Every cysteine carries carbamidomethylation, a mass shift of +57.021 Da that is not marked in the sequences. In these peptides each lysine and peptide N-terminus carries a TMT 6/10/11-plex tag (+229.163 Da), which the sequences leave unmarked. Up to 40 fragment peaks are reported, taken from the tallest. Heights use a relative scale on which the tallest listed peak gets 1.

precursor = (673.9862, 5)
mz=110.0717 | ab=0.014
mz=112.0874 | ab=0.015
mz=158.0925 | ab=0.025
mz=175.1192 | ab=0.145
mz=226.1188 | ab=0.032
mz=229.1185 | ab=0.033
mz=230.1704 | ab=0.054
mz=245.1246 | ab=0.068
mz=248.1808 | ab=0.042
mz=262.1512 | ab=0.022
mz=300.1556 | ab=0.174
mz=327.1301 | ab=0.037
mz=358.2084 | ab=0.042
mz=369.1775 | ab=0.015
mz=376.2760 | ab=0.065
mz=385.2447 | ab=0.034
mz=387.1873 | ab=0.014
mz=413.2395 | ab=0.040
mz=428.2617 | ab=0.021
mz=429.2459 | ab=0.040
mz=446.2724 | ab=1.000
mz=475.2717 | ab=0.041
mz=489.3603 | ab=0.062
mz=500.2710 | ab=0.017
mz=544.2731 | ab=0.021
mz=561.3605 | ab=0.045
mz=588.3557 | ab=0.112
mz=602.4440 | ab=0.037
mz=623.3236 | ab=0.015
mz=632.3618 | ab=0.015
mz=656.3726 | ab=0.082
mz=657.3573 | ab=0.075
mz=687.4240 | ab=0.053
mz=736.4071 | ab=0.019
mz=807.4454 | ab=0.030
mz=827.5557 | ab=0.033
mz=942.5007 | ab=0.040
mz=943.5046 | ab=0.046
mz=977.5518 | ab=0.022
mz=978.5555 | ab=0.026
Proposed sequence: SSALVQAEDGDKVQVNLPNDPQLLK (probable, 90%)
Modifications: only the fixed ones
Theoretical neutral mass: 3364.8811 Da
Mass error: +4.0 ppm
Intensity explained: 17%
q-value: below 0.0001
Protein match: ATP-dependent zinc metalloprotease FtsH (ftsH, Q31RJ0)
Neutral mass: 3364.895 Da
Ion assignments: 230.1704 (cleaved tag), 376.2760 (y1), 475.2717 (b3), 489.3603 (y2), 588.3557 (b4), 602.4440 (y3), 687.4240 (b5), 827.5557 (y5)
Probable co-eluting peptide: ETYLALGVPGASVAEGVR, charge 3, m/z 673.37; its peaks: 175.1192 (y1), 623.3236 (b3), 736.4071 (b4), 807.4454 (b5), 942.5007 (y10), 977.5518 (b7)

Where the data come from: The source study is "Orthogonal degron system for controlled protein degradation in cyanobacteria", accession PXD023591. The sample originates from Synechococcus elongatus PCC 7942 = FACHB-805. The sample: strain: PCC 7942; method: TMT labelling, nanoLC-MS/MS Q Exactive HF-X, HCD DDA; mixed conditions: uninduced, 2 h induced, 4 h induced degron system (3 replicates each). Cleaved with trypsin.